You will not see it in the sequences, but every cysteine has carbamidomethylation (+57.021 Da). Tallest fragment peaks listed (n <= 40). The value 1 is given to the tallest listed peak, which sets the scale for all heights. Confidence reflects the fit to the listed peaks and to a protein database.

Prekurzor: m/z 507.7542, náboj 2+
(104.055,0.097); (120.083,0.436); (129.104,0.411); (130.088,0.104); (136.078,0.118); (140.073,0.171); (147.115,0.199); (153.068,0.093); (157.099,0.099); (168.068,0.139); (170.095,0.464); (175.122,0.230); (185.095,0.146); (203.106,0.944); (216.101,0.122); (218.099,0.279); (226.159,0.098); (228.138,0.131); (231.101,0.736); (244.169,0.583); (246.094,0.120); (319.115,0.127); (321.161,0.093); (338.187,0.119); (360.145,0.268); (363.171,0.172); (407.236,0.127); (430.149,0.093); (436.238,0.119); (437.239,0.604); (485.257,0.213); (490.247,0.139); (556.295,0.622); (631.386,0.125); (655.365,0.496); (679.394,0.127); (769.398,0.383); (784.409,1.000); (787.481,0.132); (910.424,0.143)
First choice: TEEVAFYR 0.99
Modified residues: none
Calculated mass: 1013.4818 Da
Share of listed intensity explained: 49%
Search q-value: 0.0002
Species: Brochothrix thermosphacta
Residues whose order the peaks leave open: T1-E2
Assignments:
mz,ion
175.122,y1
338.187,y2
485.257,y3
556.295,y4
655.365,y5
784.409,y6
231.101,b2
360.145,b3
321.161,y2-NH3
203.106,a2
120.083,F immonium
136.078,Y immonium

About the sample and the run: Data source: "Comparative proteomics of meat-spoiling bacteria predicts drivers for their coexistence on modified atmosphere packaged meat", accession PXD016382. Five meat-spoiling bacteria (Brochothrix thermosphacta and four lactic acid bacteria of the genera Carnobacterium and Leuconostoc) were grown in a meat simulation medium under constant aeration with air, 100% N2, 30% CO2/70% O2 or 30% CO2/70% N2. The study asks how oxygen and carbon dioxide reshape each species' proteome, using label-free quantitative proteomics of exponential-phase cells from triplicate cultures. Sample conditions: material: bacterial cells; medium: meat simulation medium; time: exponential growth phase. Protein cleavage by trypsin. Peptides were fragmented with HCD and the spectra were recorded on Q Exactive HF-X.